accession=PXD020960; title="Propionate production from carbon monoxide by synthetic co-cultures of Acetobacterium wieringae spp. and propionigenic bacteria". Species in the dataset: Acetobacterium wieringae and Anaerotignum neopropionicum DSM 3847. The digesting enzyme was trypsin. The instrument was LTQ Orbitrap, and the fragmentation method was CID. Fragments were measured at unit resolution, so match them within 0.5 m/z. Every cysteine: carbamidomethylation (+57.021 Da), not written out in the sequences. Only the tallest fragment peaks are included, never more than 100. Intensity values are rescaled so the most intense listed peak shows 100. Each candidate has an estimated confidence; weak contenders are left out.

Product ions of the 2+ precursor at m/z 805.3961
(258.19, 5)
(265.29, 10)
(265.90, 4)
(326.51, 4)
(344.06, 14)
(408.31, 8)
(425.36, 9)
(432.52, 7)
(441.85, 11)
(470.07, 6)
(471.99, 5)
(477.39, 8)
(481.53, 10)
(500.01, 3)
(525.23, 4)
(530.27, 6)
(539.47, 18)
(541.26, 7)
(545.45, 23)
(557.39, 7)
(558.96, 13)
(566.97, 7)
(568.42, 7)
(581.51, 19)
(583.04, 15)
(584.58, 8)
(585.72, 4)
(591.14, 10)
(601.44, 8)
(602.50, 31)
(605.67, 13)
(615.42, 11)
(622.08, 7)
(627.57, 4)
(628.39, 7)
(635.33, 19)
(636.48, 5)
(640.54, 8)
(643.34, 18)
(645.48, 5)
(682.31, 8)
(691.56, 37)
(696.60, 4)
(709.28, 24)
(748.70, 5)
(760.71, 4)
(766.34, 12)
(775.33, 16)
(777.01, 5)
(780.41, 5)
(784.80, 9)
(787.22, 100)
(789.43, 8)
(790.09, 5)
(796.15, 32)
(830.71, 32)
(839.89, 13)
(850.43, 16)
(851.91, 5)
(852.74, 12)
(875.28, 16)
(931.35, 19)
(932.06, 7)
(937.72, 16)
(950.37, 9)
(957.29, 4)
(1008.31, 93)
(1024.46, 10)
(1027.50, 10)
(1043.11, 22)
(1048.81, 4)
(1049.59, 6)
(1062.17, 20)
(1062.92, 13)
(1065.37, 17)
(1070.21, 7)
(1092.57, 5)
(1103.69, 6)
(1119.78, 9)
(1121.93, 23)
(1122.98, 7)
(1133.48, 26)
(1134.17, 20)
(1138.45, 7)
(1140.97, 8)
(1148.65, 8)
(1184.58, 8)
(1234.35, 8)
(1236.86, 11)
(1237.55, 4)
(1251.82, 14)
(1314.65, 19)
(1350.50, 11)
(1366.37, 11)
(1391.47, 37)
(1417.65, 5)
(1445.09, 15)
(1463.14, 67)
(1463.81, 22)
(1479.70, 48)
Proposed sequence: DIFTAMEEAGGDLLK (99%)
Mods: none
Elemental formula: C70H112N16O25S
Theoretical neutral mass: 1608.7705 Da
From protein: 3-dehydroquinate dehydratase (aroD, A0A5D0WPI4)
Location: 172-186
Organism: Acetobacterium wieringae
Precursor neutral mass: 1608.778 Da
Specificity: one end was not made by the enzyme
Identified fragments: 545.45 -> y5, 602.50 -> y6 +G, 931.35 -> y9 +EEA, 1133.48 -> y11 +AM, 1234.35 -> y12 +T, 691.56 -> y13^2 +F, 477.39 -> b4, 1008.31 -> b9, 1065.37 -> b10 +G, 1237.55 -> b12 +GD, 1350.50 -> b13 +L, 530.27 -> b5-18, 796.15 -> p-18^2